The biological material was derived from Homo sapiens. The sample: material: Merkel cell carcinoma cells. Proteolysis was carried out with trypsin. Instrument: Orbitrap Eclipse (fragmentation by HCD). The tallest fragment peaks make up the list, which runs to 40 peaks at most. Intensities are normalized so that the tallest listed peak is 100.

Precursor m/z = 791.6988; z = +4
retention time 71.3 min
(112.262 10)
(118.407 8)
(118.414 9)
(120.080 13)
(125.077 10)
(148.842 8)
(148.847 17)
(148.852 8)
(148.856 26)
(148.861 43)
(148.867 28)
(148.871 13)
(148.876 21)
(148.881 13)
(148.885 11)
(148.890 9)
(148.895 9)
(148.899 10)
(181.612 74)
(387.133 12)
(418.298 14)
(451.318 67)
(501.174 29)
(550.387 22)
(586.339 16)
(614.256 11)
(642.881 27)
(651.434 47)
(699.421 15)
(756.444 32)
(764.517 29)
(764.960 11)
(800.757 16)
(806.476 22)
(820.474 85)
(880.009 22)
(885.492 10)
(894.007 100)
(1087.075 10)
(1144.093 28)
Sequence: (tmtpro)-LSQERPGVLLNQFPC(cam)ENLLTVK(tmtpro), probability 0.99
PTMs: a TMTpro tag on the N-terminus, carbamidomethylation on C15 and a TMTpro tag on K22
Molecular formula: C129[13C]14H237N33[15N]4O40S
Calculated mass: 3162.7720 Da
Mass error: -1.9 ppm
Explained intensity: 59%
Order taken from the database: S2-V8, P14-E16
Identified fragments:
451.318,y1
550.387,y2
651.434,y3
764.517,y4
418.298,b1
586.339,b8++
642.881,b9++
699.421,b10++
756.444,b11++
820.474,b12++
894.007,b13++
1087.075,b16++
1144.093,b17++
885.492,b13-NH3++
387.133,internal-PC(cam)E
501.174,internal-PC(cam)EN
614.256,internal-PC(cam)ENL
120.080,imm(F)